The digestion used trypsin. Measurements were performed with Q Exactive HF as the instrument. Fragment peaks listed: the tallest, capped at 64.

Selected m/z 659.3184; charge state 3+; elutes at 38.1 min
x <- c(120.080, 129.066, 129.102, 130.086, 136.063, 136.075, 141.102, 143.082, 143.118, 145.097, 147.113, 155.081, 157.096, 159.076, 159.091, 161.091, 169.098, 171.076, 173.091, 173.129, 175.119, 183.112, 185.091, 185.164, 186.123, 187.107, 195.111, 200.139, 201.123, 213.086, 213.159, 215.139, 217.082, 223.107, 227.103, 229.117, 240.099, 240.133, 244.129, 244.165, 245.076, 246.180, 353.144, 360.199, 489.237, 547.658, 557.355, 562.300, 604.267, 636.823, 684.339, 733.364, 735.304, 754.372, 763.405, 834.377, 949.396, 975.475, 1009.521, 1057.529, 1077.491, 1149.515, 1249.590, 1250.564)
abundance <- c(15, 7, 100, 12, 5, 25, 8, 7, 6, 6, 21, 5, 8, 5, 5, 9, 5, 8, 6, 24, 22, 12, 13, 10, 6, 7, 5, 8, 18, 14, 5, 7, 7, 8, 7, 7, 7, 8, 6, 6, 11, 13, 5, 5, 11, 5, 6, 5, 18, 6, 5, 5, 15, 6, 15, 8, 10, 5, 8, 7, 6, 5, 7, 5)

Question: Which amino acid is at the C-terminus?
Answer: Arginine, i.e. R.

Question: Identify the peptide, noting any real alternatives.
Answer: LDPDSAKTAKDVMDENAR
Confidence in the match: 0.99

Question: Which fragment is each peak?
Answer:
- y1, 175.119
- y3, 360.199
- y4, 489.237
- y5, 604.267
- y6, 735.304
- y7, 834.377
- y8, 949.396
- y9, 1077.491
- y11, 1249.590
- b2, 229.117
- b10-H2O, 1009.521
- a2, 201.123

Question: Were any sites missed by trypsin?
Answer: Yes, 2: after K7 and K10.

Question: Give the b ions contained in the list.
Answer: b2.